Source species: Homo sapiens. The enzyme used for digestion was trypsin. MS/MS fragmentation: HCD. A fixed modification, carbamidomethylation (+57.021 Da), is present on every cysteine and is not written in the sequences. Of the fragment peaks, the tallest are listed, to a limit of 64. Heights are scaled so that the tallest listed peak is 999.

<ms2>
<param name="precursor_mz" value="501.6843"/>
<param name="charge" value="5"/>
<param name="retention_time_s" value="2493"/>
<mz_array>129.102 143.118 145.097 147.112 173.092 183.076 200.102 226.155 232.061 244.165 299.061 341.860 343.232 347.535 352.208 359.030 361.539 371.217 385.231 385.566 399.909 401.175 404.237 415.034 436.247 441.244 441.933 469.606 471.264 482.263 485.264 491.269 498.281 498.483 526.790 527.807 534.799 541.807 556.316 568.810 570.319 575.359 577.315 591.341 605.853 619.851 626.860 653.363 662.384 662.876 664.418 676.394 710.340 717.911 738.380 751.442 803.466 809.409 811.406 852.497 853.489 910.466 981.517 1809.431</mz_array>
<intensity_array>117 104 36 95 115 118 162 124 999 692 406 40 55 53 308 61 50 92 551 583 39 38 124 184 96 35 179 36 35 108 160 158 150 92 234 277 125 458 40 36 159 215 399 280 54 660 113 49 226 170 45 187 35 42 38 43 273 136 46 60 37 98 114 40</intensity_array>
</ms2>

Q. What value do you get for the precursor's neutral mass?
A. Result 2503.385 Da; calc: (m/z − 1.00728) × 5.

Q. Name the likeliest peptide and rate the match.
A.
  RDENRKVALVGLTAETSHALVPK, 99%

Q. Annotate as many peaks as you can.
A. y1-H2O (129.102), y1 (147.112), y2-H2O (226.155), y2 (244.165), y3 (343.232), b9+++ (361.539), b3 (401.175), y9-H2O++ (482.263), b8++ (485.264), y9++ (491.269), precursor-NH3^5 (498.281), precursor-NH3^5 M+1 (498.483), y10++ (526.790), b9++ (541.807), y11++ (577.315), b10++ (591.341), b11++ (619.851), y13-H2O++ (653.363), y6 (664.418), b12++ (676.394), b13-H2O++ (717.911), y7 (751.442), y8 (852.497), y17++ (853.489)

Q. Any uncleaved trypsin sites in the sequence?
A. missed=3; after R1, R5 and K6.

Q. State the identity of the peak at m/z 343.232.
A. The identity of the m/z 343.232 peak is y3: the last 3 residues (VPK), charge 1+.

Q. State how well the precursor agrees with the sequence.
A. Taking 501.6847 as the calculated m/z, the error equals -0.8 ppm.

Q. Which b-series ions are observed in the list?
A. b3, b8, b9, b10, b11 and b12.